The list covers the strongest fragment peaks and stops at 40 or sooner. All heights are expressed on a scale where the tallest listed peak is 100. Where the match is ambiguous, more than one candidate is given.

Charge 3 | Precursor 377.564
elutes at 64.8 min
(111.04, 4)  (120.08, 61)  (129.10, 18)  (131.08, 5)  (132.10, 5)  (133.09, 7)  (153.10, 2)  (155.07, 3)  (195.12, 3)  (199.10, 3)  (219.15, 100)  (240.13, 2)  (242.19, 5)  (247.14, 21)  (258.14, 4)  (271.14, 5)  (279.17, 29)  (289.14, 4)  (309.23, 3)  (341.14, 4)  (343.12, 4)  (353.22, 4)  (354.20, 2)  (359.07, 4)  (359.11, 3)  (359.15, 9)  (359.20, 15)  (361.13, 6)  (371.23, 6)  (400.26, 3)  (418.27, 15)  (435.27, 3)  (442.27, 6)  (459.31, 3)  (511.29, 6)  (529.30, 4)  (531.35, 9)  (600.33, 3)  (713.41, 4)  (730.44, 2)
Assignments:
132.10  y1
240.13  b2-H2O
258.14  b2
353.22  b3-H2O
354.20  b3-NH3
371.23  b3
400.26  y4-H2O
418.27  y4
442.27  b4
511.29  b5-H2O
529.30  b5
531.35  y5
600.33  b6
713.41  b7
First choice: KELASALKSAL
Reliability: 99%
Not ruled out: none close
Molecular formula: C50H91N13O16 | Intensity explained: 18% | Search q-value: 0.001 | Measured neutral mass: 1129.670 Da | Order taken from the database: K1-E2, K8-A10

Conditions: Species of origin: Homo sapiens. Experimental condition: material: primary tumor tissue (colon); clinical group: colorectal adenocarcinoma; extract: HLA class I peptides (W6/32 immunoprecipitation). The samples were not digested with a protease. Source instrument: Orbitrap Ascend.